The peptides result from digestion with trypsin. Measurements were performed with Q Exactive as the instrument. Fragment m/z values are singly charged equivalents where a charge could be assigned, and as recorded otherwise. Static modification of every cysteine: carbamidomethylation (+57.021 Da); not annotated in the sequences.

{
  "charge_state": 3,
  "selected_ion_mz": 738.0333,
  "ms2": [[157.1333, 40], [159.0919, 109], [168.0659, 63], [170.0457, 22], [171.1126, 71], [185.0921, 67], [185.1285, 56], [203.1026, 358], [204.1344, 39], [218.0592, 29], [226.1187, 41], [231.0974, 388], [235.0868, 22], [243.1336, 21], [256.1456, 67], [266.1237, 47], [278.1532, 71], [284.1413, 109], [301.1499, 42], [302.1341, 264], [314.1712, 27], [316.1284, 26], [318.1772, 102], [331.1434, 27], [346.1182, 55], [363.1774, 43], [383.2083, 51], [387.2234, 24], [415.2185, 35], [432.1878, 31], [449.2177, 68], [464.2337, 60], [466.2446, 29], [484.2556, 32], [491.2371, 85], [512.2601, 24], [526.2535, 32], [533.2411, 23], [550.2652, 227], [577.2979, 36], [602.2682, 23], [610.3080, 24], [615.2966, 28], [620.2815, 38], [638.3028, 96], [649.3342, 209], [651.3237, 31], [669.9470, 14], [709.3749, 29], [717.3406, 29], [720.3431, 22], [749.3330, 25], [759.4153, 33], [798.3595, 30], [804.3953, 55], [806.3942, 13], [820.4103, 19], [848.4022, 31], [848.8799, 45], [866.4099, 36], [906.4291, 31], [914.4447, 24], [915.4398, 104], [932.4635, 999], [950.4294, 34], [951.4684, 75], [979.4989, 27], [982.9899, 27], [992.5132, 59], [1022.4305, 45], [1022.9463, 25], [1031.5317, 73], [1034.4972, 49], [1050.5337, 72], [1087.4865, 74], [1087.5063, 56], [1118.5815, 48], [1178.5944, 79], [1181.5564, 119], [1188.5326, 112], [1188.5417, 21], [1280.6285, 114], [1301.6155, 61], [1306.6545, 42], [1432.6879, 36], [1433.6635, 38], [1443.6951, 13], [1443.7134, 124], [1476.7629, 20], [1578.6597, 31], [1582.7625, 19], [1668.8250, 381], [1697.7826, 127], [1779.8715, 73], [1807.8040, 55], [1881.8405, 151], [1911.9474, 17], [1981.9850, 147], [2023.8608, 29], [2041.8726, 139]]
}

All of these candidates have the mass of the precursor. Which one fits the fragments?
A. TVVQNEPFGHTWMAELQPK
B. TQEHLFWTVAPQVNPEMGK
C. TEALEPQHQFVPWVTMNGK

Candidate C: TEALEPQHQFVPWVTMNGK. The b and y ions that match come to 2 for A, 1 for B and 19 for C.

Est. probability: 99%
Identified fragments: 157.1333 (int AL-CO) | 159.0919 (imm. W) | 185.1285 (int AL) | 203.1026 (a(2)) | 204.1344 (y(2)) | 226.1187 (int PQ) | 231.0974 (b(2)) | 243.1336 (int LE) | 256.1456 (int PW-CO) | 266.1237 (int QH) | 284.1413 (int PW) | 301.1499 (y(3)-NH3) | 302.1341 (b(3)) | 314.1712 (int EAL) | 318.1772 (y(3)) | 363.1774 (int PQH) | 383.2083 (int VPW) | 387.2234 (a(4)) | 415.2185 (b(4)) | 432.1878 (y(4)-NH3) | 449.2177 (y(4)) | 484.2556 (int PWVT) | 491.2371 (int PQHQ) | 512.2601 (int HQFV) | 526.2535 (b(5)-H2O) | 533.2411 (y(5)-NH3) | 550.2652 (y(5)) | 615.2966 (int PWVTM) | 638.3028 (int PQHQF) | 649.3342 (y(6)) | 906.4291 (b(8)) | 914.4447 (y(8)-H2O) | 915.4398 (y(8)-NH3) | 932.4635 (y(8)) | 982.9899 (y(17)-NH3 2+) | 1031.5317 (y(9)) | 1034.4972 (b(9)) | 1178.5944 (y(10)) | 1181.5564 (b(10)) | 1280.6285 (b(11)) | 1306.6545 (y(11)) | 1443.7134 (y(12)) | 1668.8250 (y(14)) | 1779.8715 (y(15)-H2O) | 1981.9850 (y(17))